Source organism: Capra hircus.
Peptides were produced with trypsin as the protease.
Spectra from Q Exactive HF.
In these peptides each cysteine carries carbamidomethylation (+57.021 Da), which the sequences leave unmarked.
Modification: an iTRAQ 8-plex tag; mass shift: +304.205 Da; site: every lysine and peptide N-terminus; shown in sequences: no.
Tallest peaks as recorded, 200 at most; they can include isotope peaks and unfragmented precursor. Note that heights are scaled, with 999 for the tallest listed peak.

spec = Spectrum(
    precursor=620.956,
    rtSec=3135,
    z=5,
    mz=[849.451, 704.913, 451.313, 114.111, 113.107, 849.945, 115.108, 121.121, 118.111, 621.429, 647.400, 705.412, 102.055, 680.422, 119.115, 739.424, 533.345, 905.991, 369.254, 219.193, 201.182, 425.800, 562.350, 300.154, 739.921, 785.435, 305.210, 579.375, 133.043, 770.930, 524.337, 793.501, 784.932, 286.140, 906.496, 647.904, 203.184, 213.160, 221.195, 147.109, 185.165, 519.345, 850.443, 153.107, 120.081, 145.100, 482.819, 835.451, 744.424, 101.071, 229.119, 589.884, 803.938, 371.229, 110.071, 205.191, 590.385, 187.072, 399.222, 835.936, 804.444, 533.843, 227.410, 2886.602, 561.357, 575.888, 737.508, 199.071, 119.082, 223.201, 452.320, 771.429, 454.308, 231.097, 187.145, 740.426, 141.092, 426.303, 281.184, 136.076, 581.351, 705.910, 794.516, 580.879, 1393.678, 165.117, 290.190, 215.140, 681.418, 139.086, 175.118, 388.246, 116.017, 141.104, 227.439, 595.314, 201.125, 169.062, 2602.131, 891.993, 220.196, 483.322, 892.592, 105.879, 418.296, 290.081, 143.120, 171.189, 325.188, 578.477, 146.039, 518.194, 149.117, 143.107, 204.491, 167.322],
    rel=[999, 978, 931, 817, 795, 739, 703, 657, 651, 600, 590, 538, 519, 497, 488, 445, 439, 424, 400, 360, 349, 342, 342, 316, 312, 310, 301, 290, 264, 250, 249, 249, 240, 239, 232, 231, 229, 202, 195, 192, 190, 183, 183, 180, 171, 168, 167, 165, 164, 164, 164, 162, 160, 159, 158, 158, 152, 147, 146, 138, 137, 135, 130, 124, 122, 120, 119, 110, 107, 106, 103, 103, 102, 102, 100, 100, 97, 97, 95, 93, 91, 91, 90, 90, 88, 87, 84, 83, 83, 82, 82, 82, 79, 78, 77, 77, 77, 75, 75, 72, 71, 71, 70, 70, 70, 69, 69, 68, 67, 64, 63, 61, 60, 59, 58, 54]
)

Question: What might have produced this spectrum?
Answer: KLGGTIDDCELVEGLVLTQK [99%]

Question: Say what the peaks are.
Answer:
451.313  y1
579.375  y2
290.190  y2 2+
680.422  y3
793.501  y4
737.508  b1
369.254  b1 2+
425.800  b2 2+
454.308  b3 2+
482.819  b4 2+
533.345  b5 2+
589.884  b6 2+
647.400  b7 2+
704.913  b8 2+
784.932  b9 2+
849.451  b10 2+
905.991  b11 2+
562.350  y2-NH3
388.246  y4-H2O 2+
524.337  b5-H2O 2+
580.879  b6-H2O 2+
185.165  internal LV-CO
187.072  internal EG
187.145  internal TI-CO
213.160  internal LV
215.140  internal TI
229.119  internal ID
286.140  internal VEG
290.081  internal CE
300.154  internal EGL
399.222  internal LVEG
101.071  immonium Q
102.055  immonium E
133.043  immonium C(cam)
305.210  whole tag
113.107  reporter ion
114.111  reporter ion
115.108  reporter ion
118.111  reporter ion
119.115  reporter ion
121.121  reporter ion
426.303  b2 2+ isotope
452.320  y1 isotope
483.322  b4 2+ isotope
533.843  b5 2+ isotope
590.385  b6 2+ isotope
647.904  b7 2+ isotope
705.412  b8 2+ isotope
705.910  b8 2+ 2nd isotope
785.435  b9 2+ isotope
906.496  b11 2+ isotope

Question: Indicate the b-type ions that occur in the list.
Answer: b1, b2, b3, b4, b5, b6, b7, b8, b9, b10 and b11.

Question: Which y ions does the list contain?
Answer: y1, y2, y3 and y4.